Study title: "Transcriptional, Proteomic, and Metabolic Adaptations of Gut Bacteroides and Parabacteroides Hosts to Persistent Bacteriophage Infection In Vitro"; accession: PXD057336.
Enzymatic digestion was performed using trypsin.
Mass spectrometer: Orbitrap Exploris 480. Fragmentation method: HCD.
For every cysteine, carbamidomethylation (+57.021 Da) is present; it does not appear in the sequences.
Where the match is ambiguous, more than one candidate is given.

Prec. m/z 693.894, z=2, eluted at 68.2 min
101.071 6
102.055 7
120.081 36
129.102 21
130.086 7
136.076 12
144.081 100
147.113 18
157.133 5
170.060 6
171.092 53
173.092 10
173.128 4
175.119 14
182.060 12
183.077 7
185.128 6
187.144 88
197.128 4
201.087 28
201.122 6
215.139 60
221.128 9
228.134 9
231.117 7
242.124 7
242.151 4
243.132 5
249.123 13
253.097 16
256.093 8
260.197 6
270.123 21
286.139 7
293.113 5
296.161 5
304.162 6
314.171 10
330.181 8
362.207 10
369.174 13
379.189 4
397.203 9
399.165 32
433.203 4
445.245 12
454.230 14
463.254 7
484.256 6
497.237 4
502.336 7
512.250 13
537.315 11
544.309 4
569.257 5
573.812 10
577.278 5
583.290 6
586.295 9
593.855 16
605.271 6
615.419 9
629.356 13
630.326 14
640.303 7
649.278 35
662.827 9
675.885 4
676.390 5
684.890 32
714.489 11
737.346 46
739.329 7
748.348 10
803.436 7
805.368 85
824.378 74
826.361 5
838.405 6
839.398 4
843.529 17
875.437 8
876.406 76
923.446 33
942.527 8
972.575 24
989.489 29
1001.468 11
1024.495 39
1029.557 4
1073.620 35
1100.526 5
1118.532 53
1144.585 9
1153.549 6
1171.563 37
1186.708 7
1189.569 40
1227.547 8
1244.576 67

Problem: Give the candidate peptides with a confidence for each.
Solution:
1) EALTEEVLNKIK	confident, 99%

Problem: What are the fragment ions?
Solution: 102.055 [a1], 129.102 [y1-H2O], 130.086 [y1-NH3], 147.113 [y1], 173.092 [a2], 183.077 [b2-H2O], 201.087 [b2], 260.197 [y2], 296.161 [b3-H2O], 314.171 [b3], 502.336 [y4], 537.315 [y9^2+], 593.855 [y10^2+], 615.419 [y5], 684.890 [parent-H2O^2+], 714.489 [y6], 843.529 [y7], 972.575 [y8], 1073.620 [y9], 1186.708 [y10]
Another precursor seems to contribute: TLFTVSPADGSYK, charge 2, m/z 693.35; its peaks: 215.139 [b2], 362.207 [b3], 454.230 [y4], 463.254 [b4], 569.257 [y5], 737.346 [y7], 824.378 [y8], 923.446 [y9], 989.489 [b10], 1024.495 [y10], 1171.563 [y11]